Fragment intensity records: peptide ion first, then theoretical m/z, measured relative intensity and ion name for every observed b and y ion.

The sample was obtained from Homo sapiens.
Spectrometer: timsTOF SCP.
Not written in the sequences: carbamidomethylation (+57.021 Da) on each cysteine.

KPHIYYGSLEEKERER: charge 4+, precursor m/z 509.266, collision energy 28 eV
304.162 16 "y2",
363.214 36 "b3",
423.725 40 "y6²⁺",
460.263 21 "y3",
473.743 40 "b8²⁺",
476.298 17 "b4",
488.246 80 "y7²⁺",
530.285 30 "b9²⁺",
544.788 32 "y8²⁺",
588.304 29 "y9²⁺",
589.305 16 "y4",
616.815 100 "y10²⁺",
639.361 21 "b5",
698.347 11 "y11²⁺",
717.400 24 "y5",
779.878 29 "y12²⁺",
802.425 17 "b6",
836.420 23 "y13²⁺",
846.443 13 "y6",
859.446 15 "b7"

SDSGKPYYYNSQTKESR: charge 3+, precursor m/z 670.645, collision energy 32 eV
203.066 44 "b2",
262.151 50 "y2",
347.120 32 "b4",
391.194 31 "y3",
418.217 62 "y7²⁺",
449.701 45 "b8²⁺",
475.215 30 "b5",
475.239 24 "y8²⁺",
519.289 61 "y4",
531.232 42 "b9²⁺",
556.770 86 "y9²⁺",
572.267 27 "b6",
588.254 14 "b10²⁺",
620.336 100 "y5",
631.770 70 "b11²⁺",
638.302 40 "y10²⁺",
719.833 42 "y11²⁺",
735.331 31 "b7",
748.395 30 "y6",
768.360 28 "y12²⁺",
832.407 64 "y13²⁺",
835.427 41 "y7",
860.918 49 "y14²⁺",
898.394 25 "b8",
904.434 7 "y15²⁺",
949.470 35 "y8",
1061.457 39 "b9",
1112.533 24 "y9"

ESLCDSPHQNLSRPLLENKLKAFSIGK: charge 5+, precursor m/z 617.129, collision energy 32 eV
217.082 55 "b2",
317.218 38 "y3",
404.250 81 "y4",
553.340 70 "y10²⁺",
622.356 37 "y6",
750.451 79 "y7",
779.472 100 "y14²⁺",
863.535 42 "y8",
901.038 43 "y16²⁺"

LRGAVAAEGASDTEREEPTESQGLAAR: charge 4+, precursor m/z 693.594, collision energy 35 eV
215.642 51 "y4²⁺",
284.682 67 "b6²⁺",
317.193 77 "y3",
320.200 41 "b7²⁺",
384.722 70 "b8²⁺",
398.251 43 "b4",
413.233 69 "b9²⁺",
430.277 44 "y4",
448.751 60 "b10²⁺",
487.299 100 "y5",
497.319 20 "b5",
515.270 56 "y10²⁺",
568.357 45 "b6",
600.304 53 "b13²⁺",
615.357 41 "y6",
639.394 43 "b7",
644.312 49 "y12²⁺",
702.389 63 "y7",
722.363 34 "y13²⁺",
768.436 57 "b8",
807.398 51 "b16²⁺",
825.458 21 "b9",
831.432 56 "y8",
837.408 62 "y15²⁺",
871.919 42 "b17²⁺",
894.922 60 "y16²⁺",
896.495 45 "b10",
932.480 16 "y9",
938.438 54 "y17²⁺",
983.527 32 "b11",
1002.467 79 "y19²⁺",
1029.532 46 "y10",
1066.988 38 "y20²⁺"

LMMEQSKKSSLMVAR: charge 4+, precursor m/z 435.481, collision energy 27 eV
246.156 68 "y2",
345.224 55 "y3",
382.210 42 "y7²⁺",
476.265 100 "y4",
553.821 94 "y10²⁺",
589.349 49 "y5",
676.381 26 "y6",
682.372 44 "y12²⁺",
747.892 56 "y13²⁺",
763.413 79 "y7",
891.508 97 "y8"

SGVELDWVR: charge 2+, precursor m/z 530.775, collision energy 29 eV
274.187 100 "y2",
373.172 63 "b4",
460.267 50 "y3",
486.256 19 "b5",
575.294 21 "y4",
688.378 80 "y5",
787.362 30 "b7",
817.420 73 "y6",
916.489 21 "y7",
973.510 21 "y8"

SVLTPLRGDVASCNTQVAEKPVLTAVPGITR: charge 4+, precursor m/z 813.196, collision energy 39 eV
272.166 4 "y5²⁺",
276.167 1 "y2",
300.192 19 "b3",
384.242 10 "b7²⁺",
389.251 7 "y3",
401.239 8 "b4",
412.753 13 "b8²⁺",
446.272 18 "y4",
464.285 7 "y9²⁺",
470.267 8 "b9²⁺",
519.801 5 "b10²⁺",
543.325 100 "y5",
555.319 10 "b11²⁺",
562.345 9 "y11²⁺",
598.835 10 "b12²⁺",
626.393 9 "y12²⁺",
642.393 15 "y6",
678.851 13 "b13²⁺",
690.914 12 "y13²⁺",
713.430 9 "y7",
726.433 3 "y14²⁺",
735.872 5 "b14²⁺",
767.477 2 "b7",
775.967 9 "y15²⁺",
786.396 4 "b15²⁺",
814.478 15 "y8",
839.996 13 "y16²⁺",
850.425 6 "b16²⁺",
890.520 8 "y17²⁺",
899.959 9 "b17²⁺",
927.562 6 "y9",
935.478 9 "b18²⁺",
939.526 5 "b9",
947.541 17 "y18²⁺",
1026.631 6 "y10",
1027.557 9 "y19²⁺",
1038.594 3 "b10",
1106.591 3 "y21²⁺",
1109.631 7 "b11",
1123.683 8 "y11",
1196.663 5 "b12",
1451.858 9 "y14"

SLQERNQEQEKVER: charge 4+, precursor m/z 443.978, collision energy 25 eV
304.162 51 "y2",
394.717 43 "y6²⁺",
403.230 100 "y3",
459.238 29 "y7²⁺",
493.239 35 "b8²⁺",
523.267 45 "y8²⁺",
531.325 43 "y4",
614.326 44 "b5",
658.339 46 "y10²⁺",
660.367 46 "y5",
722.861 39 "y11²⁺",
786.890 24 "y12²⁺",
788.426 22 "y6",
917.469 6 "y7",
985.470 19 "b8"

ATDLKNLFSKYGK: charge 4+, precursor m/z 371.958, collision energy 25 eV
204.134 100 "y2",
322.174 63 "b6²⁺",
367.198 31 "y3",
495.293 55 "y4",
582.325 29 "y5",
643.341 52 "b6",
729.393 20 "y6"

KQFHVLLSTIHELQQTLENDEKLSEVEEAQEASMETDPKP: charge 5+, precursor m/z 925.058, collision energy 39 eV
244.166 48 "y2",
320.682 75 "b5²⁺",
341.218 99 "y3",
452.708 93 "y8²⁺",
456.245 51 "y4",
541.288 45 "b4",
557.293 63 "y5",
640.357 37 "b5",
652.295 82 "y12²⁺",
652.877 100 "b11²⁺",
686.336 79 "y6",
753.441 21 "b6",
817.376 34 "y7",
837.970 51 "b14²⁺",
904.408 50 "y8",
975.445 42 "y9",
1009.065 41 "b17²⁺",
1232.546 17 "y11",
1303.583 33 "y12"